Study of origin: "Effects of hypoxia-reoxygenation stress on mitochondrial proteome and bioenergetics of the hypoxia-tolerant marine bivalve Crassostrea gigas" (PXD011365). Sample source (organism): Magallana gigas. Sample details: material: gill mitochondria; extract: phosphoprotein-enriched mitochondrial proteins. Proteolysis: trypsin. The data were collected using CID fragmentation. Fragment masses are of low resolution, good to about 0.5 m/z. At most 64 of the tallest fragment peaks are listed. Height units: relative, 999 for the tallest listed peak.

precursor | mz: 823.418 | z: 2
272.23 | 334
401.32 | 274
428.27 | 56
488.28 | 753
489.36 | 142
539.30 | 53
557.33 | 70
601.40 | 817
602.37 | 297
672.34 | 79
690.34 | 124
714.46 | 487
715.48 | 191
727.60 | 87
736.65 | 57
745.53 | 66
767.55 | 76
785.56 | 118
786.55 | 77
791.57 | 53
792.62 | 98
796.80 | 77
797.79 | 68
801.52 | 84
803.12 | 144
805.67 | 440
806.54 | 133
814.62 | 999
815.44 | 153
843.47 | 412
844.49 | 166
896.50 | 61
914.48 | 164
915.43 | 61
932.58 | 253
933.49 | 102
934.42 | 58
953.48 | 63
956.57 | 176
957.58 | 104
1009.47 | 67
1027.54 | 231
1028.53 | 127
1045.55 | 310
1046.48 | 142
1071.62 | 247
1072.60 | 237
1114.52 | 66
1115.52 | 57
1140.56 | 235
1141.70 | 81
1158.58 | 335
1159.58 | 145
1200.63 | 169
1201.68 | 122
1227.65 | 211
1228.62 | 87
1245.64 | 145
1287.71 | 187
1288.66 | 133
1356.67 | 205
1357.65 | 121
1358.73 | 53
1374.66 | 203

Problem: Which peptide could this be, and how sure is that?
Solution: VGTTSEDLEILSEPR [firm]

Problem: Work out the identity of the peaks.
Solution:
- 272.23: y_2
- 401.32: y_3
- 428.27: b_5-H2O
- 488.28: y_4
- 489.36: y_4 M+1
- 557.33: b_6-H2O
- 601.40: y_5
- 602.37: y_5 M+1
- 672.34: b_7-H2O
- 690.34: b_7
- 714.46: y_6
- 715.48: y_6 M+1
- 745.53: y_13²⁺
- 814.62: precursor-H2O²⁺
- 843.47: y_7
- 844.49: y_7 M+1
- 914.48: b_9-H2O
- 915.43: b_9-H2O M+1
- 932.58: b_9
- 933.49: b_9 M+1
- 956.57: y_8
- 957.58: y_8 M+1
- 1027.54: b_10-H2O
- 1028.53: b_10-H2O M+1
- 1045.55: b_10
- 1046.48: b_10 M+1
- 1071.62: y_9
- 1140.56: b_11-H2O
- 1141.70: b_11-H2O M+1
- 1158.58: b_11
- 1159.58: b_11 M+1
- 1200.63: y_10
- 1201.68: y_10 M+1
- 1227.65: b_12-H2O
- 1228.62: b_12-H2O M+1
- 1245.64: b_12
- 1287.71: y_11
- 1288.66: y_11 M+1
- 1356.67: b_13-H2O
- 1357.65: b_13-H2O M+1
- 1374.66: b_13

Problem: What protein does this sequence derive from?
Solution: Amine oxidase domain-containing protein (A0A8W8NMS1), residues 432 to 446.